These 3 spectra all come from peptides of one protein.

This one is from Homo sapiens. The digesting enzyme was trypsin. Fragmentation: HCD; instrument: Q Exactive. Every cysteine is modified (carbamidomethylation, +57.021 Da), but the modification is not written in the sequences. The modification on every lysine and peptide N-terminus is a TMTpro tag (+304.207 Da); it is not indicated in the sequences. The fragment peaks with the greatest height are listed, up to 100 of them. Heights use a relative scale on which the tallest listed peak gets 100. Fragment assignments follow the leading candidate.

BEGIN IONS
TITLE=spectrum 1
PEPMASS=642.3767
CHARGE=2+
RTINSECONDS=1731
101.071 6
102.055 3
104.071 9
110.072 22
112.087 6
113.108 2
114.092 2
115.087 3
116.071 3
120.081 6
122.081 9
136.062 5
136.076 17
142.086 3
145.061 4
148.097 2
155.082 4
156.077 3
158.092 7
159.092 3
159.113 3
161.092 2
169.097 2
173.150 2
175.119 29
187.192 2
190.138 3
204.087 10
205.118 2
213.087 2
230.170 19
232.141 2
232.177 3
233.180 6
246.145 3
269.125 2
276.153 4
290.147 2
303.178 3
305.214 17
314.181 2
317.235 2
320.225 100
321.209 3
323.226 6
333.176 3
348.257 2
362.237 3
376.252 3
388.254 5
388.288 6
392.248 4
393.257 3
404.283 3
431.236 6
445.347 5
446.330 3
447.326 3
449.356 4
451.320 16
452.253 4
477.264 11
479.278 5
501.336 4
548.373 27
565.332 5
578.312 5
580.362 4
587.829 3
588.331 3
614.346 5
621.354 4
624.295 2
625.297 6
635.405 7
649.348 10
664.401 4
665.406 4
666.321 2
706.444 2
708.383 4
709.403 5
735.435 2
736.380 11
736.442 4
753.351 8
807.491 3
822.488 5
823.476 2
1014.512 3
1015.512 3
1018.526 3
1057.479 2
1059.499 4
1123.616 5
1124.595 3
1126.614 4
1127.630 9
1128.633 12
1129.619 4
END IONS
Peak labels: {"y1 +K": 451.320, "y2 +P": 548.373, "y3 +S": 635.405, "y4 +A": 706.444, "y5 +T": 807.491, "b1 +G": 362.237, "b2 +D": 477.264, "b3 +T": 578.312, "b4 +A": 649.348, "b5 +S": 736.380, "a4": 621.354, "a5": 708.383, "cleaved tag": 305.214}
Assignment: GDTASPK (very high)

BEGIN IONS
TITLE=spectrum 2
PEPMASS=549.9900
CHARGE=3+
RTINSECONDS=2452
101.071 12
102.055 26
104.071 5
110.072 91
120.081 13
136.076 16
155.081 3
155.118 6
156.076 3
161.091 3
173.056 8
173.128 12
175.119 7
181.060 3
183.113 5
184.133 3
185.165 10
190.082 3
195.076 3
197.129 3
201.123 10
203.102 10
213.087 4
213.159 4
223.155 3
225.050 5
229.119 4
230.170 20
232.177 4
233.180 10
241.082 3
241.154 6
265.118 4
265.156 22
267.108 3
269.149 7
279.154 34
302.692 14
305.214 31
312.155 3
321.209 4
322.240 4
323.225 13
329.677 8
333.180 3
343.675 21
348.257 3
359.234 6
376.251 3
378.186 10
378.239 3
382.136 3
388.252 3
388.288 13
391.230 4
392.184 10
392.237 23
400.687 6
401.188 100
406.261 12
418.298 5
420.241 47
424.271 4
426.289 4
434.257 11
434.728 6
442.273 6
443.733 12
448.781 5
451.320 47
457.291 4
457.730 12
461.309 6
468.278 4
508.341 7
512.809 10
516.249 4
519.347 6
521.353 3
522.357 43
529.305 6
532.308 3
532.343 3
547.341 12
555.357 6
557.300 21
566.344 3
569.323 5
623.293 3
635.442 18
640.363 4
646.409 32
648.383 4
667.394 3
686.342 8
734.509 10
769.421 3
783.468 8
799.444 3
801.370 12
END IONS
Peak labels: {"y1 +K": 451.320, "y2 +A": 522.357, "y3 +I": 635.442, "y4 +V": 734.509, "b1 +D": 420.241, "b2 +H": 557.300, "b2²⁺": 279.154, "b3 +E": 686.342, "b3²⁺": 343.675, "b4 +N(+0.98)": 801.370, "b4²⁺": 401.188, "b5²⁺ +I": 457.730, "b4-H2O²⁺": 392.184, "a2": 529.305, "IV-CO internal": 185.165, "N(+0.98)I-CO internal": 201.123, "IV internal": 213.159, "N(+0.98)I internal": 229.119, "HE internal": 267.108, "HEN(+0.98) internal": 382.136, "imm E": 102.055, "imm H": 110.072, "cleaved tag": 305.214}
Assignment: DHEN(+0.98)IVIAK (very high)

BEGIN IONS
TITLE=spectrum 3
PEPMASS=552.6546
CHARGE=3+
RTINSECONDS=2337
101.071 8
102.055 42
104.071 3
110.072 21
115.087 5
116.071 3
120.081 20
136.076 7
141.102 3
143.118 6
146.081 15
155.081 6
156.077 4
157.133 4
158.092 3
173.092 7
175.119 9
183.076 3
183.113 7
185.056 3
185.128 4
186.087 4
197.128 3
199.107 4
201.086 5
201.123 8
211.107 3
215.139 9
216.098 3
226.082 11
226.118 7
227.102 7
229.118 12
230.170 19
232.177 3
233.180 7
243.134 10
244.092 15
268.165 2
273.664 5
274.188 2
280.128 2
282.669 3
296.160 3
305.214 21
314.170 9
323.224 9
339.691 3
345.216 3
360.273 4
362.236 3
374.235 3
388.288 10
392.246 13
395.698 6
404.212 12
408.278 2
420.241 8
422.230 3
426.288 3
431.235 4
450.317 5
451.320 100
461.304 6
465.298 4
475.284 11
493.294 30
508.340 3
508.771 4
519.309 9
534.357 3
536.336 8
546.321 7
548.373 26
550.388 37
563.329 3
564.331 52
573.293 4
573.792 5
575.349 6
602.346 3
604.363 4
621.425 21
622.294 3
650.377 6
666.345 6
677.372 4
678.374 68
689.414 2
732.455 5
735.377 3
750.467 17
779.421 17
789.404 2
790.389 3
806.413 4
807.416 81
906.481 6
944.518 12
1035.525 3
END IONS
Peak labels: {"y1 +K": 451.320, "y2 +V": 550.388, "y3 +A": 621.425, "y4 +E": 750.467, "b1 +S": 392.246, "b2 +T": 493.294, "b3 +A": 564.331, "b4 +N": 678.374, "b5 +E": 807.416, "b6 +V": 906.481, "b7 +E": 1035.525, "y4-H2O": 732.455, "b2-H2O": 475.284, "b3-H2O": 546.321, "b5-H2O": 789.404, "b5-NH3": 790.389, "a2": 465.298, "a3": 536.336, "a4": 650.377, "a5": 779.421, "TA-H2O internal": 155.081, "AN-CO internal": 158.092, "TA internal": 173.092, "EA-H2O internal": 183.076, "AN internal": 186.087, "EA internal": 201.086, "EV-CO internal": 201.123, "EV-H2O internal": 211.107, "NE-CO internal": 216.098, "NE-H2O internal": 226.082, "EV internal": 229.118, "NE internal": 244.092, "imm E": 102.055, "cleaved tag": 305.214}
Assignment: STANEVEAVK (very high)

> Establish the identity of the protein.
Protein disulfide-isomerase (P4HB, P07237).

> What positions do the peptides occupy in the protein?
GDTASPK (108-114), DHENIVIAK (416-424), STANEVEAVK (427-436).

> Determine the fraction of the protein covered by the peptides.
Residues covered: 26; residues in the protein: 508; coverage: 5%.